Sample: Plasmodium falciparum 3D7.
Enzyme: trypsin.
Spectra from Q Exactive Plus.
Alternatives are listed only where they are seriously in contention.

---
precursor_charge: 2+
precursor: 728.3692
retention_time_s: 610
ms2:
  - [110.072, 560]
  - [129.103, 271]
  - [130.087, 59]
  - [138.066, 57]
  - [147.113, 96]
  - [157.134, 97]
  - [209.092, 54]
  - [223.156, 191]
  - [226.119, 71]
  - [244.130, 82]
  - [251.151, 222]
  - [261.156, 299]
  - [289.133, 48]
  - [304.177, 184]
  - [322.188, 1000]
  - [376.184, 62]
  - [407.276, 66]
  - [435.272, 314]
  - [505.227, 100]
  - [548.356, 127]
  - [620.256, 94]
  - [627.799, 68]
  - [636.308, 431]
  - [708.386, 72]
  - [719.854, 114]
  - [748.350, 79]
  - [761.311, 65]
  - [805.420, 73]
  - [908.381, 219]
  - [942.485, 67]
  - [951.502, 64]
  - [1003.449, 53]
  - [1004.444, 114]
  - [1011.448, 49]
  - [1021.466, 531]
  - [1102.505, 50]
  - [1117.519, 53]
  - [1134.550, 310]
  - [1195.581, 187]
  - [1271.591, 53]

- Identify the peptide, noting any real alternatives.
    ALHILC(+57.02)KDEDNK (high, 99%)

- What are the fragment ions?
  y1 147.113
y2 261.156
y3 376.184
y4 505.227
y5 620.256
y6 748.350
y7 908.381
y8 1021.466
y9 1134.550
y10^2 636.308
b3 322.188
b4 435.272
b5 548.356
b6 708.386
b8 951.502
b10 1195.581
y1-H2O 129.103
y1-NH3 130.087
y2-NH3 244.130
y8-H2O 1003.449
y8-NH3 1004.444
y9-NH3 1117.519
y10-NH3^2 627.799
b3-H2O 304.177
a2 157.134
a4 407.276
precursor-NH3^2 719.854
internal-LH-CO 223.156
internal-LH 251.151
internal-C(+57.02)K 289.133
imm. H 110.072